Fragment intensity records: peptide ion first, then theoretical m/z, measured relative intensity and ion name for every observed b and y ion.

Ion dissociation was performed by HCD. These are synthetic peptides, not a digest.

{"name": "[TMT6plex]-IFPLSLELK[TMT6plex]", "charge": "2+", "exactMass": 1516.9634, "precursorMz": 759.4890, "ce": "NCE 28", "data": [[343.254, 95.02, "b1"], [376.276, 25.00, "y1"], [489.360, 29.00, "y2"], [490.323, 100.00, "b2"], [514.831, 4.00, "y7++"], [587.375, 2.00, "b3"], [588.365, 18.99, "y8++"], [618.402, 12.00, "y3"], [700.460, 11.00, "b4"], [731.486, 12.00, "y4"], [787.492, 6.00, "b5"], [818.518, 11.00, "y5"], [900.576, 4.00, "b6"], [931.603, 3.00, "y6"], [1028.655, 50.98, "y7"], [1142.702, 5.00, "b8"], [1175.724, 27.00, "y8"]]}

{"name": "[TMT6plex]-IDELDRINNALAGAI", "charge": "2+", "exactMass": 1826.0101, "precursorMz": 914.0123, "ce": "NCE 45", "data": [[132.102, 26.00, "y1"], [203.139, 15.00, "y2"], [343.254, 38.99, "b1"], [458.281, 100.00, "b2"], [587.324, 70.02, "b3"], [599.835, 14.00, "b8++"], [656.857, 42.99, "b9++"], [692.375, 31.01, "b10++"], [700.408, 43.99, "b4"], [748.917, 14.00, "b11++"], [784.436, 7.00, "b12++"], [812.946, 7.00, "b13++"], [815.435, 64.99, "b5"], [1012.590, 23.00, "y10"], [1127.617, 8.00, "y11"], [1240.701, 4.00, "y12"], [1312.706, 5.00, "b9"], [1369.743, 8.00, "y13"]]}

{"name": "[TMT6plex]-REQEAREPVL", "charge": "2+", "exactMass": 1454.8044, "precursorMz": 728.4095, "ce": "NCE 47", "data": [[132.102, 9.75, "y1"], [231.170, 56.10, "y2"], [328.223, 68.31, "y3"], [386.271, 78.03, "b1"], [422.230, 36.60, "b5++"], [500.280, 100.00, "b6++"], [515.314, 51.22, "b2"], [564.802, 39.01, "b7++"], [643.372, 26.83, "b3"], [684.404, 87.79, "y6"], [772.415, 75.59, "b4"], [843.452, 97.56, "b5"], [941.505, 31.71, "y8"], [1070.548, 36.60, "y9"]]}

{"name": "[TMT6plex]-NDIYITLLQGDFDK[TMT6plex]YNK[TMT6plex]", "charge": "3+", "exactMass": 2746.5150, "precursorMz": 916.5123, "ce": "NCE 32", "data": [[344.213, 15.00, "b1"], [376.276, 20.00, "y1"], [459.240, 100.00, "b2"], [490.319, 17.00, "y2"], [505.824, 79.98, "y4++"], [563.337, 6.00, "y5++"], [572.324, 52.00, "b3"], [636.871, 56.98, "y6++"], [653.382, 18.01, "y3"], [694.385, 8.00, "y7++"], [722.895, 16.00, "y8++"], [735.387, 71.00, "b4"], [786.925, 13.00, "y9++"], [843.467, 15.00, "y10++"], [848.472, 47.00, "b5"], [900.009, 10.00, "y11++"], [949.519, 37.99, "b6"], [950.533, 30.00, "y12++"], [1007.075, 11.00, "y13++"], [1010.640, 17.00, "y4"], [1048.077, 6.00, "b14++"], [1062.603, 26.00, "b7"], [1088.606, 17.00, "y14++"], [1125.667, 6.00, "y5"], [1129.609, 4.00, "b15++"], [1145.148, 11.00, "y15++"], [1175.687, 18.01, "b8"], [1186.631, 5.00, "b16++"], [1202.662, 4.00, "y16++"], [1272.735, 9.00, "y6"], [1303.746, 8.00, "b9"], [1360.767, 3.00, "b10"], [1387.762, 6.00, "y7"], [1444.784, 22.00, "y8"], [1475.794, 11.00, "b11"], [1572.842, 11.00, "y9"], [1622.863, 1.00, "b12"], [1685.926, 9.00, "y10"], [1737.890, 10.00, "b13"], [1799.010, 3.00, "y11"], [1900.058, 5.00, "y12"]]}

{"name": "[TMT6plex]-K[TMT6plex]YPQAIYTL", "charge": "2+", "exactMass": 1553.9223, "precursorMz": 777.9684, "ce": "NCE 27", "data": [[233.150, 9.00, "y2"], [396.213, 5.00, "y3"], [488.305, 11.00, "b4++"], [523.824, 37.99, "b5++"], [580.366, 100.00, "b6++"], [587.428, 6.00, "b1"], [661.897, 93.99, "b7++"], [712.421, 60.99, "b8++"], [750.491, 8.00, "b2"], [805.445, 3.00, "y7"], [975.603, 2.00, "b4"], [1046.640, 4.00, "b5"], [1159.724, 6.00, "b6"], [1322.787, 2.00, "b7"]]}

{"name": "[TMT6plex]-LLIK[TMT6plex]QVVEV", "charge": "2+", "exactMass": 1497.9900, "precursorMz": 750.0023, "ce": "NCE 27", "data": [[343.254, 17.00, "b1"], [346.197, 2.00, "y3"], [456.338, 10.00, "b2"], [463.844, 6.00, "b4++"], [527.873, 12.00, "b5++"], [569.422, 8.00, "b3"], [577.407, 54.98, "b6++"], [626.941, 100.00, "b7++"], [691.463, 89.01, "b8++"], [930.582, 6.00, "y6"], [1043.666, 6.00, "y7"], [1156.750, 7.00, "y8"]]}

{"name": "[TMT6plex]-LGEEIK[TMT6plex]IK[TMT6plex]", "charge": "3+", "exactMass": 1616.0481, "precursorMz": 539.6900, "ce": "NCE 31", "data": [[343.254, 29.00, "b1"], [376.276, 38.99, "y1"], [400.276, 6.00, "b2"], [423.812, 18.99, "y3++"], [480.355, 75.00, "y4++"], [489.360, 24.00, "y2"], [529.318, 27.00, "b3"], [544.876, 37.01, "y5++"], [564.855, 38.99, "b6++"], [609.397, 7.00, "y6++"], [621.397, 28.00, "b7++"], [637.908, 100.00, "y7++"], [658.361, 38.99, "b4"], [771.445, 9.00, "b5"], [846.618, 6.00, "y3"]]}

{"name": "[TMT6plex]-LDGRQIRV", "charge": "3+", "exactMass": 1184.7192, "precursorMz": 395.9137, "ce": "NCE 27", "data": [[336.206, 3.00, "b4++"], [343.254, 2.00, "b1"], [364.730, 100.00, "y6++"], [387.271, 2.00, "y3"], [400.235, 2.00, "b5++"], [456.777, 2.00, "b6++"], [458.281, 49.00, "b2"]]}

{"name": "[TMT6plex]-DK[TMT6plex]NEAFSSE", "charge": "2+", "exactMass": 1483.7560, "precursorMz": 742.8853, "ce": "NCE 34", "data": [[148.060, 11.00, "y1"], [235.092, 17.00, "y2"], [322.124, 5.00, "y3"], [345.197, 26.00, "b1"], [469.193, 1.00, "y4"], [473.274, 93.99, "b4++"], [508.792, 100.00, "b5++"], [582.327, 81.01, "b6++"], [625.843, 49.00, "b7++"], [669.359, 18.99, "b8++"], [702.455, 1.00, "b2"], [816.498, 3.00, "b3"], [945.541, 7.00, "b4"], [1016.578, 9.00, "b5"], [1140.573, 7.00, "y8"], [1163.646, 4.00, "b6"], [1250.678, 1.00, "b7"]]}

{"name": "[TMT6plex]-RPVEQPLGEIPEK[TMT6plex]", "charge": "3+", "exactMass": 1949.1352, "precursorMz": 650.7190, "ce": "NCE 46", "data": [[193.639, 2.00, "b1++"], [291.700, 4.00, "b3++"], [301.689, 10.00, "y3++"], [356.221, 38.99, "b4++"], [376.276, 87.01, "y1"], [386.271, 26.00, "b1"], [420.250, 54.00, "b5++"], [468.777, 54.00, "b6++"], [505.318, 46.00, "y2"], [525.319, 14.00, "b7++"], [553.830, 18.01, "b8++"], [582.393, 4.00, "b3"], [602.371, 100.00, "y3"], [618.351, 10.00, "b9++"], [711.435, 33.01, "b4"], [715.455, 6.00, "y4"], [839.494, 26.00, "b5"], [844.498, 2.00, "y5"], [901.519, 5.00, "y6"], [1106.652, 9.00, "b8"], [1235.695, 15.00, "b9"]]}